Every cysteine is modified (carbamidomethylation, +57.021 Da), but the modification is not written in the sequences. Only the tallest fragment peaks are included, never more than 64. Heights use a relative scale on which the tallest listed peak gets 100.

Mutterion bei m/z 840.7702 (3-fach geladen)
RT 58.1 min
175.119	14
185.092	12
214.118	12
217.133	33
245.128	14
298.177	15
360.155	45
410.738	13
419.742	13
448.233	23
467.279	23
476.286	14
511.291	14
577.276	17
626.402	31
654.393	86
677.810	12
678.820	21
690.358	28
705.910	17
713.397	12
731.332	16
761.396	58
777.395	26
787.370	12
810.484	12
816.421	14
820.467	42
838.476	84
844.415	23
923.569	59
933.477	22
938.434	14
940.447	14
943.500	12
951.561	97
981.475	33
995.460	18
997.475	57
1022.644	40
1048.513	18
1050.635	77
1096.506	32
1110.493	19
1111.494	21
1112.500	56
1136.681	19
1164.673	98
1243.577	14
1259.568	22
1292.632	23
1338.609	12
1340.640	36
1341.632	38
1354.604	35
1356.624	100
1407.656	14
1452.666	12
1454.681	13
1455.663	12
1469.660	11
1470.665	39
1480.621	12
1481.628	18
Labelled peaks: y1 at 175.119, int(PS) at 185.092, int(VN) at 214.118, int(PF-CO) at 217.133, int(PF) at 245.128, int(PSI) at 298.177, int(PFD) at 360.155, b8-H2O^2+ at 410.738, b8^2+ at 419.742, b9-H2O^2+ at 467.279, b9^2+ at 476.286, b6 at 654.393, y12^2+ at 678.820, y7-CH4SO at 713.397, y7 at 777.395, a8 at 810.484, b8-H2O at 820.467, b8 at 838.476, a9 at 923.569, y9-CH4SO at 933.477, y8 at 940.447, b9 at 951.561, y9 at 997.475, b10 at 1050.635, y10 at 1112.500, a11 at 1136.681, b11 at 1164.673, y11 at 1259.568, y12-CH4SO at 1292.632, y12-H2O at 1338.609, y12 at 1356.624, y13-H2O at 1452.666, y13 at 1470.665
Candidate: LIRDGVPSIVNPFDGYALEM(ox)AAR 0.80; else LIRDGVPSIVNP(ox)FDGYALEMAAR 0.15
Same sequence; the site is what is uncertain.
Source protein: Electron transfer flavoprotein small subunit (etfB, E6MI06) | Protein positions: 25-47 | Species: Pseudoramibacter alactolyticus

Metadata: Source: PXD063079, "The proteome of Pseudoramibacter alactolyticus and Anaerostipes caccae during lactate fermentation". The study covers Anaerostipes caccae and Pseudoramibacter alactolyticus. Recorded for this sample: material: cells; time: mid-exponential phase. Digestion: trypsin. The fragmentation method was HCD, and the measurements were made on Q Exactive.